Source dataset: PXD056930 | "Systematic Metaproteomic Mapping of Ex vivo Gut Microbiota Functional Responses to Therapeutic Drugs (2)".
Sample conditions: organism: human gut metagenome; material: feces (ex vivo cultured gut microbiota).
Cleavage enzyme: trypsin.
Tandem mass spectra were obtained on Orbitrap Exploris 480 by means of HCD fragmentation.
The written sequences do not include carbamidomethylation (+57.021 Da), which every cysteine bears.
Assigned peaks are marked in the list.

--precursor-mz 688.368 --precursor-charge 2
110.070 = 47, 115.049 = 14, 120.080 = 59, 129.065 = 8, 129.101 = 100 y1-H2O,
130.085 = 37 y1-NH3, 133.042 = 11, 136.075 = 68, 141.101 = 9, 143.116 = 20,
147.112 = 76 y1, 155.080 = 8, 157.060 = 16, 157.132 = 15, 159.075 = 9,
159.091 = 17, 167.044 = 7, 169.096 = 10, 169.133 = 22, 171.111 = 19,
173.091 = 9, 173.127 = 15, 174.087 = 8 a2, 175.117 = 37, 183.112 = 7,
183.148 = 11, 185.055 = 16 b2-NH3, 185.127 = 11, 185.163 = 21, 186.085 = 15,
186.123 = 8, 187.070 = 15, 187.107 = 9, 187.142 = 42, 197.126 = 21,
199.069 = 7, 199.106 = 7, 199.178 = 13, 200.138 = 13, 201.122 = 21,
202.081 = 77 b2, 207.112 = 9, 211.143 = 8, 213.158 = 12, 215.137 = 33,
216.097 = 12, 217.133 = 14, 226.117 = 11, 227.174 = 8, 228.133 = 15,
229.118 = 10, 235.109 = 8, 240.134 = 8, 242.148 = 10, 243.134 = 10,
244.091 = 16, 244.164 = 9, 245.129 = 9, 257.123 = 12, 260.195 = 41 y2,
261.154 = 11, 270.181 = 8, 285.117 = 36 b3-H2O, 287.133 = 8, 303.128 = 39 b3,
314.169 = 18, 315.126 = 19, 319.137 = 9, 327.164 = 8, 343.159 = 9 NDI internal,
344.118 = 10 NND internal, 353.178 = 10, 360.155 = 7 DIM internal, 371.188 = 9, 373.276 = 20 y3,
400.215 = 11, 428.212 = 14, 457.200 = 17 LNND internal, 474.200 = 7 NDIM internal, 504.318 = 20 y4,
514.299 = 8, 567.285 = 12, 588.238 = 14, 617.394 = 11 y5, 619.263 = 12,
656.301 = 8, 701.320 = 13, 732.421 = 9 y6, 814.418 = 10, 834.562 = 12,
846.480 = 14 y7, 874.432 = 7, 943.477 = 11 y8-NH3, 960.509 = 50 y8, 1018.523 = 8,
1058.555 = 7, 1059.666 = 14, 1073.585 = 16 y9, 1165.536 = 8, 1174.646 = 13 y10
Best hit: SNTLNNDIMLIK (high, 99%)
Molecular formula: C58H102N16O20S
Calculated mass: 1374.7177 Da
Bonds covered: 10 of 11
Observed mass: 1374.721 Da
Termini: one end was not made by the enzyme